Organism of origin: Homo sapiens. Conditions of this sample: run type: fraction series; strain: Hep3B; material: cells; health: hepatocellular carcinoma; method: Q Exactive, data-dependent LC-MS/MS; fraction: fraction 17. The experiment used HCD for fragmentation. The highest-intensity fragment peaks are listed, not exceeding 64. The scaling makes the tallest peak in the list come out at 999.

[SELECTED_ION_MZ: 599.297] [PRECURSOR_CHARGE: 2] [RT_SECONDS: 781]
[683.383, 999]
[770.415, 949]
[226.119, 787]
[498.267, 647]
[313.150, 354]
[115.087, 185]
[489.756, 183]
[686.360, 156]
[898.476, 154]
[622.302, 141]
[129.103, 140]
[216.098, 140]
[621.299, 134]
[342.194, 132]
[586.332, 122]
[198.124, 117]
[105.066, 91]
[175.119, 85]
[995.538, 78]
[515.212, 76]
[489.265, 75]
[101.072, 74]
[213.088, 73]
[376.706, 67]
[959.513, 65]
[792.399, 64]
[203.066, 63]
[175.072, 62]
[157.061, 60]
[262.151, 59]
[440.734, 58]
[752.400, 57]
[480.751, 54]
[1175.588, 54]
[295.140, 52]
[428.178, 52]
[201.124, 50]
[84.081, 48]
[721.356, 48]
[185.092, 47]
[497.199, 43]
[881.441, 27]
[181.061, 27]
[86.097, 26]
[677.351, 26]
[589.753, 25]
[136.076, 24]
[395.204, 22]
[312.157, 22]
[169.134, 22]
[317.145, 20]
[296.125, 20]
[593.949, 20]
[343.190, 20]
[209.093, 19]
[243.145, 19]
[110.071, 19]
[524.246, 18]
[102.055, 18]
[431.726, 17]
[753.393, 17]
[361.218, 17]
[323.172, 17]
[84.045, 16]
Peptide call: SDPQSPPQVSR
Probability: 0.99
Theoretical neutral mass: 1196.5786 Da; Bonds covered: 8 of 10; Order not fixed by the main ion series: S1-D2, P7-Q8
Peaks accounted for:
* 175.119 = y1
* 262.151 = y2
* 361.218 = y3
* 586.332 = y5
* 683.383 = y6
* 342.194 = y6²⁺
* 770.415 = y7
* 898.476 = y8
* 995.538 = y9
* 498.267 = y9²⁺
* 203.066 = b2
* 428.178 = b4
* 515.212 = b5
* 752.400 = y7-H2O
* 753.393 = y7-NH3
* 376.706 = y7-H2O²⁺
* 881.441 = y8-NH3
* 440.734 = y8-H2O²⁺
* 489.265 = y9-H2O²⁺
* 489.756 = y9-NH3²⁺
* 497.199 = b5-H2O
* 175.072 = a2
* 185.092 = int. SP
* 198.124 = int. PQ-CO
* 213.088 = int. DP
* 216.098 = int. QS
* 226.119 = int. PQ
* 295.140 = int. PQS-H2O
* 313.150 = int. PQS
* 323.172 = int. PPQ
* 84.045 = imm Q-NH3
* 101.072 = imm Q